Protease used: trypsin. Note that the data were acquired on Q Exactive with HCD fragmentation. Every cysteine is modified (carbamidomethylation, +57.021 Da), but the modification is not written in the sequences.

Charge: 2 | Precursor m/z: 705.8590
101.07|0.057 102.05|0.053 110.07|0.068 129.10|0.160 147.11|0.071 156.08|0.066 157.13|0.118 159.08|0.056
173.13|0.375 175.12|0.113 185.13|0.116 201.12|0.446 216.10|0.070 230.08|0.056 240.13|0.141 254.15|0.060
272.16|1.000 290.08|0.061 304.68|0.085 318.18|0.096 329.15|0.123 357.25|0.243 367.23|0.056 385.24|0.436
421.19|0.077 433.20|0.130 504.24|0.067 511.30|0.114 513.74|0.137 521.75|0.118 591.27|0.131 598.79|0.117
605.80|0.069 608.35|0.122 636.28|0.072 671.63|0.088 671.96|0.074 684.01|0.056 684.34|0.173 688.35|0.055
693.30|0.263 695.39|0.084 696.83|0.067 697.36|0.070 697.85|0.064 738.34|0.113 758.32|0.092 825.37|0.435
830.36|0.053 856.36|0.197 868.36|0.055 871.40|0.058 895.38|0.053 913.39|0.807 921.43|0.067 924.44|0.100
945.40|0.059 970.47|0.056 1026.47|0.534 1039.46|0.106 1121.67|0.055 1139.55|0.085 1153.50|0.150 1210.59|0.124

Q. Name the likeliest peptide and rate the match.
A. TVAIIGYGSQGHAH (confidence 0.99)

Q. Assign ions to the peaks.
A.
m/z 156.08: y1
m/z 421.19: y4
m/z 636.28: y6
m/z 693.30: y7
m/z 856.36: y8
m/z 913.39: y9
m/z 1026.47: y10
m/z 513.74: y10 2+
m/z 1139.55: y11
m/z 1210.59: y12
m/z 605.80: y12 2+
m/z 201.12: b2
m/z 272.16: b3
m/z 385.24: b4
m/z 895.38: y9-H2O
m/z 254.15: b3-H2O
m/z 367.23: b4-H2O
m/z 173.13: a2
m/z 357.25: a4
m/z 157.13: internal AI-CO
m/z 185.13: internal AI
m/z 216.10: internal SQ
m/z 101.07: immonium Q
m/z 110.07: immonium H

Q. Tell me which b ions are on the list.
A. b2, b3 and b4.

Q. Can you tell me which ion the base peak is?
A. Identity of m/z 272.16: b3 - the first 3 residues (TVA), charge 1+.

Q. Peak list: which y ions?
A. y1, y4, y6, y7, y8, y9, y10, y11 and y12.